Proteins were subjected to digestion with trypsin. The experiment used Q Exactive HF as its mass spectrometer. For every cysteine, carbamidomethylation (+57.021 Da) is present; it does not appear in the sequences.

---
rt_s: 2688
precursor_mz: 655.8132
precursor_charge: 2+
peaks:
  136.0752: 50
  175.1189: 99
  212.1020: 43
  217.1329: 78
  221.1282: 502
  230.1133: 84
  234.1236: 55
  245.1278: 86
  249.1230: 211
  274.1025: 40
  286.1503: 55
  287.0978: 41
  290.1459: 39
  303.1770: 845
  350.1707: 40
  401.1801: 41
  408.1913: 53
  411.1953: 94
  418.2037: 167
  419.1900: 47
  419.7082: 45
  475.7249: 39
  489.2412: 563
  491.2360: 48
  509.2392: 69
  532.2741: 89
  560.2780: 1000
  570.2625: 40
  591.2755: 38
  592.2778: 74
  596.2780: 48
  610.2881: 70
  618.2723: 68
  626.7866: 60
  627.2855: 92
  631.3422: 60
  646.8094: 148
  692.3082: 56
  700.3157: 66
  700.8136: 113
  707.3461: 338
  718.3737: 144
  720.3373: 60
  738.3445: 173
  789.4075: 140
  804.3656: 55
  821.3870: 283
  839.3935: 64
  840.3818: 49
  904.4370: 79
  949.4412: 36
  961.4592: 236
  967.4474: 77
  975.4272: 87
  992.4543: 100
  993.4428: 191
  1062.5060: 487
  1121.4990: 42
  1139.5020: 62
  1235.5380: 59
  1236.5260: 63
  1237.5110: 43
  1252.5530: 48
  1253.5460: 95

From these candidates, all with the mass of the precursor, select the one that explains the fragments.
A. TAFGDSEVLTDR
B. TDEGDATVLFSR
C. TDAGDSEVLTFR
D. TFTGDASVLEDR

The answer is TFTGDASVLEDR, option D. Count the b and y ions that match: 2 for A, 1 for B, 1 for C and 12 for D.

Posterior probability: 99%
Fragment annotation:
  175.1189 y(1)
  290.1459 y(2)
  419.1900 y(3)
  532.2741 y(4)
  631.3422 y(5)
  718.3737 y(6)
  789.4075 y(7)
  904.4370 y(8)
  961.4592 y(9)
  1062.5060 y(10)
  249.1230 b(2)
  350.1707 b(3)
  401.1801 y(3)-H2O
  221.1282 a(2)
  646.8094 parent-H2O++
  274.1025 int(TGD)